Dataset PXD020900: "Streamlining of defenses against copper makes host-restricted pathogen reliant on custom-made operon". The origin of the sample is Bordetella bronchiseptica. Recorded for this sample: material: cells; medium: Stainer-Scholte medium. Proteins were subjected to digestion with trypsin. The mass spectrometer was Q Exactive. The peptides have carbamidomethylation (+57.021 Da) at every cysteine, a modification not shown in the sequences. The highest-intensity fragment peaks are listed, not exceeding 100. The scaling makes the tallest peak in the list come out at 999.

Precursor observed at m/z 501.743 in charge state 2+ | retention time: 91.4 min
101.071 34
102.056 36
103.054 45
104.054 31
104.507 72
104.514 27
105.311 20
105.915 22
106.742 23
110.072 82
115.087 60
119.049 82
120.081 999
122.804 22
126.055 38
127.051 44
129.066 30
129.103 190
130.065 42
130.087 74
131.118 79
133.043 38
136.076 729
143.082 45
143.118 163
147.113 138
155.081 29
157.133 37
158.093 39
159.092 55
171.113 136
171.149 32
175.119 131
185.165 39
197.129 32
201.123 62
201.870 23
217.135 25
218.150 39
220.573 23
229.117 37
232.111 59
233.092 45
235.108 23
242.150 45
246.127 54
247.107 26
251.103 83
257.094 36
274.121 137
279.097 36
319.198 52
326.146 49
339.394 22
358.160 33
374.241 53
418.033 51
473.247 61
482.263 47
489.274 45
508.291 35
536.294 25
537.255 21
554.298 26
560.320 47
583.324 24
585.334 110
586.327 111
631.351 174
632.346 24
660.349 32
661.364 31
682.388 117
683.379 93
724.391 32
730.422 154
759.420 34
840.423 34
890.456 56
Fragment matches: 147.11 (y1 +K) | 218.15 (y2 +A) | 319.20 (y3 +T) | 482.26 (y4 +Y) | 724.39 (y6 +LE) | 279.10 (b2 +YD) | 129.10 (y1-H2O) | 130.09 (y1-NH3) | 201.12 (y2-NH3) | 251.10 (a2) | 358.16 (internal-DLE) | 102.06 (imm(E)) | 136.08 (imm(Y))
Best hit: YDLEYTAK (almost certain)
Modifications: none; Molecular formula: C46H67N9O16; Calculated monoisotopic mass: 1001.4706 Da; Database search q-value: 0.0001; Taxon: Bordetella bronchiseptica; Neutral mass: 1001.471 Da; Order not shown by the fragments: Y1-D2, L3-E4
Another precursor seems to contribute: ICVAALNSR, charge 2, m/z 502.27; its peaks: 175.12 (y1) | 274.12 (b2) | 560.32 (y5) | 631.35 (y6) | 730.42 (y7) | 890.46 (y8)